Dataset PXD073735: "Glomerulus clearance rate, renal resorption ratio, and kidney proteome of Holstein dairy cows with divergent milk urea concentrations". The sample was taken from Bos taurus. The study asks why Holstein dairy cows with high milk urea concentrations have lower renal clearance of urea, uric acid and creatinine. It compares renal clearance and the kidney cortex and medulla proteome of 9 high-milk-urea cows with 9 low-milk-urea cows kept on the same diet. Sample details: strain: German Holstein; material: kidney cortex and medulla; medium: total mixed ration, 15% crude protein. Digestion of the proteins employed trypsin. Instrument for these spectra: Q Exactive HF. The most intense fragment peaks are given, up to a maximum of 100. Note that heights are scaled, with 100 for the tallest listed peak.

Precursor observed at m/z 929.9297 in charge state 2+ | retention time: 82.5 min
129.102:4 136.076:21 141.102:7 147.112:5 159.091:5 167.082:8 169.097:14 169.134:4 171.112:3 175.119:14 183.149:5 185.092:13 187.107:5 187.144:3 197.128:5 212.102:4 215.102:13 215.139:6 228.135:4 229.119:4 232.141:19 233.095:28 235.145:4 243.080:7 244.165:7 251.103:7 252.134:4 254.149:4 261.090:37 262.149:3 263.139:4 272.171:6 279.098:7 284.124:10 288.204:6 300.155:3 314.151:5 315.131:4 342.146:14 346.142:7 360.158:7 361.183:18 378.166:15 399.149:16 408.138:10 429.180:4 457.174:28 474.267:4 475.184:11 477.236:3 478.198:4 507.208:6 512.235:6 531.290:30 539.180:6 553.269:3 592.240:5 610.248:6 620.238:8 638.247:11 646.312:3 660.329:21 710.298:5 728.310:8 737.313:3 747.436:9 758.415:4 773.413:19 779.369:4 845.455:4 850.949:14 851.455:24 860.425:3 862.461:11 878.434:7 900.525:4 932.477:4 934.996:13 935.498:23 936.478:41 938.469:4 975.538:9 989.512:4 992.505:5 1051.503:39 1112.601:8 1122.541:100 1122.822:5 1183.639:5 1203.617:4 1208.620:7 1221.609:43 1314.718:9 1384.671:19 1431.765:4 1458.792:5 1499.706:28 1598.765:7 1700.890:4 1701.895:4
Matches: {"EMVDYVADYLEGIEGR": "99%"}
Calculated monoisotopic mass: 1857.8455 Da | Share of listed intensity explained: 61% | Bond coverage: 14 of 15 | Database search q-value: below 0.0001 | Protein match: Aromatic-L-amino-acid decarboxylase (DDC, P27718) | Location: 12-27 | Species: Bos taurus | Neutral mass: 1857.845 Da | Residues whose order the peaks leave open: E1-M2
Fragment assignments:
136.076 Imm-Y
171.112 internal VA
175.119 y1
187.107 internal VD-28
215.102 internal VD
232.141 y2
233.095 a2
235.145 internal YV-28
243.080 b2-18
251.103 internal DY-28
261.090 b2
263.139 internal YV
279.098 internal DY
300.155 internal LEG
342.146 b3-18
346.142 internal MVD
360.158 b3
361.183 y3
378.166 internal VDY
457.174 b4-18
474.267 y4
475.184 b4
477.236 internal VDYV
531.290 y5
620.238 b5-18
638.247 b5
660.329 y6
737.313 b6
773.413 y7
936.478 y8
1051.503 y9
1122.541 y10
1221.609 y11
1384.671 y12
1499.706 y13
1598.765 y14